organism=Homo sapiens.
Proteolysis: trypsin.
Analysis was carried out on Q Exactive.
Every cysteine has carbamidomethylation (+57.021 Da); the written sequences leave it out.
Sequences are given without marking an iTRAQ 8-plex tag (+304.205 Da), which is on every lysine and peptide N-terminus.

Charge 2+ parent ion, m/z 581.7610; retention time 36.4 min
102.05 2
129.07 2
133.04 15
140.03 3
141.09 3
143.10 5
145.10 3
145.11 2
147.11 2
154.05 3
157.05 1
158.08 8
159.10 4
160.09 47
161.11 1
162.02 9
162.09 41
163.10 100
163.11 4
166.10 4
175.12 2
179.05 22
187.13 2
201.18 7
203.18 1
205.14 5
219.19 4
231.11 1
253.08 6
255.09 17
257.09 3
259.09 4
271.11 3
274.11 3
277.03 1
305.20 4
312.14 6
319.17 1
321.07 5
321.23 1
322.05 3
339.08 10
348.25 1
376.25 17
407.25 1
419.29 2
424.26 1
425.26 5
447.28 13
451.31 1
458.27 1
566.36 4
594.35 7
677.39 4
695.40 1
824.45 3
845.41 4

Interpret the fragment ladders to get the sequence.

The 2+ precursor ion, m/z 581.7610, has neutral mass 1161.507 Da.

Here is the b series, read from the N-terminus and starting from a proton (1.007):
b1 376.25: +375.24 = A with the terminal +304.21
b2 447.28: +71.03 = A
b3 594.35: +147.07 = F
b4 695.40: +101.05 = T
b5 824.45: +129.05 = E
Last b -> MH+ - H2O (whole peptide): 320.05 = maybe C(+57.02) + C(+57.02)

Putting the steps together: AAFTE[gap 320.05]. This is not a full sequence.

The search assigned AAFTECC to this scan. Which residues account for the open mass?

C(cam)C(cam) weighs 320.061, for the gap of 320.05.
Calculated mass 1161.510 Da; observed 1161.507 Da.

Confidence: firm
Fragment ions: y1 (179.05), y2 (339.08), b1 (376.25), b2 (447.28), b3 (594.35), b4 (695.40), b5 (824.45), y2-H2O (321.07), b4-H2O (677.39), a1 (348.25), a2 (419.29), a3 (566.36), imm(E) (102.05), imm(C(cam)) (133.04)